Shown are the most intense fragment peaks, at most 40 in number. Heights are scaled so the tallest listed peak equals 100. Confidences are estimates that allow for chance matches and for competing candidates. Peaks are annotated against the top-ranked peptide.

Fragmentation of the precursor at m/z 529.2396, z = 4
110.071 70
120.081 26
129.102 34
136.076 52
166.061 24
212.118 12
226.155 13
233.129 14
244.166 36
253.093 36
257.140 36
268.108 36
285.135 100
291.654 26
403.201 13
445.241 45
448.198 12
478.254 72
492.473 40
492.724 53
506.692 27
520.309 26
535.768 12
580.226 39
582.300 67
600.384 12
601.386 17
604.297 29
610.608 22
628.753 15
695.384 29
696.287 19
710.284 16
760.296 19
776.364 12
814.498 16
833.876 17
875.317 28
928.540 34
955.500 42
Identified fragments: y(2) +PK = 244.166; y(4) +SN = 445.241; y(5) +H = 582.300; y(5)(2+) = 291.654; y(6) +L = 695.384; y(8) +PY = 955.500; y(8)(2+) = 478.254; y(9)(2+) +D = 535.768; y(10)(2+) +H = 604.297; y(10)(3+) = 403.201; y(13)(2+) +NTE = 776.364; y(14)(2+) +D = 833.876; y(15)(3+) +Y = 610.608; y(16)(4+) +H = 492.473; b(2) +FH = 285.135; b(3) +Y = 448.198; b(9)(2+) = 580.226; b(10)(2+) +P = 628.753; b(11)(2+) +Y = 710.284; y(1)-H2O = 129.102; y(2)-H2O = 226.155; a(2) = 257.140; internal HD = 253.093; imm(H) = 110.071; imm(F) = 120.081; imm(Y) = 136.076; y(16)(4+) isotope = 492.724
Suggested sequence: FHYDNTEHDPYLHSNPK
Confidence: 99%
Mods: none | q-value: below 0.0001 | Neutral mass: 2112.929 Da | Order not fixed by the main ion series: N5-E7, S14-N15, P16-K17

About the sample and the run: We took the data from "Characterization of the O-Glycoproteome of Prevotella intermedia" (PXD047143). This sample is of Prevotella intermedia ATCC 25611 = DSM 20706 origin. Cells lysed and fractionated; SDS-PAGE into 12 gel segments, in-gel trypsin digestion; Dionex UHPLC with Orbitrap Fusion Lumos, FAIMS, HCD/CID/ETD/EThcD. The sample: strain: ATCC 25611. The peptides result from digestion with trypsin. The measurements were made on Orbitrap Fusion Lumos.